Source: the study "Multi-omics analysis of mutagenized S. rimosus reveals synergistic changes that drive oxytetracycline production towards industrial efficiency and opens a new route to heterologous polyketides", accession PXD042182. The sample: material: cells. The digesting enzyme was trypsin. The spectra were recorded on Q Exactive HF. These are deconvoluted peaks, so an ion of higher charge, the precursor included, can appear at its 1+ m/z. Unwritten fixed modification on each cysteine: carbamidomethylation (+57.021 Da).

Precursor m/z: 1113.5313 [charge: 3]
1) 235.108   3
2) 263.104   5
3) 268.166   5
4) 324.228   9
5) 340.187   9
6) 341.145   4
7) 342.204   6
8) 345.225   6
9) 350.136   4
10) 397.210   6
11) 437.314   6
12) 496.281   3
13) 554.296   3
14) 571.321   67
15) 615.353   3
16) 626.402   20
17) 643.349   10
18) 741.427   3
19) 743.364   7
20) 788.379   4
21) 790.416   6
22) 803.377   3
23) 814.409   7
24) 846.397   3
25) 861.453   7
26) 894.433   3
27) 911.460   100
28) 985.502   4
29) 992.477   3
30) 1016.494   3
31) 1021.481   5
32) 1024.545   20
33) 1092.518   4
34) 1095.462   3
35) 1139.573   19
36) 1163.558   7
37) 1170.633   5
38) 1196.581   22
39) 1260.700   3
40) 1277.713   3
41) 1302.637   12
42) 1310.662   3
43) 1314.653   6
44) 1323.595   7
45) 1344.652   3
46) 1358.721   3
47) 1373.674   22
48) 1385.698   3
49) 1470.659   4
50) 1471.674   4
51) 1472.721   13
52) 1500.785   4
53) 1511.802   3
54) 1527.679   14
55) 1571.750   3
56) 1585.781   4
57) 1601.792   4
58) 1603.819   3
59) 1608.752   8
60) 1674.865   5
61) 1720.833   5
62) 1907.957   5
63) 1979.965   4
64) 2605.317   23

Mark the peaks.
{"y3+ +GLR": 345.225, "y5+ +PE": 571.321, "y7+ +GD": 743.364, "y8+ +A": 814.409, "y9+ +P": 911.460, "y10+ +L": 1024.545, "y11+ +D": 1139.573, "y12+ +Y": 1302.637, "y13+ +A": 1373.674, "y15+ +EV": 1601.792, "b2+ +FD": 263.104, "b6+": 643.349, "b7+ +F": 790.416, "b8+ +A": 861.453, "b9+ +C": 1021.481, "b10+ +A": 1092.518, "b11+ +A": 1163.558, "b12+ +C": 1323.595, "b13+ +F": 1470.659, "b14+ +G": 1527.679, "y5-NH3+": 554.296, "y9-NH3+": 894.433, "a2+": 235.108, "a6+": 615.353, "internal LGP": 268.166, "internal PLE": 340.187, "internal PAGD": 341.145, "internal LEV": 342.204, "internal AYD": 350.136, "internal GPLE": 397.210, "b13+ isotope": 1471.674}

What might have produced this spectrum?
FDLGPIFACAACFGPLEVAYDLPAGDPEGLR 0.99

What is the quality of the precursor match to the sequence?
That is an error of -2.0 ppm, since the calculated m/z is 1113.5335.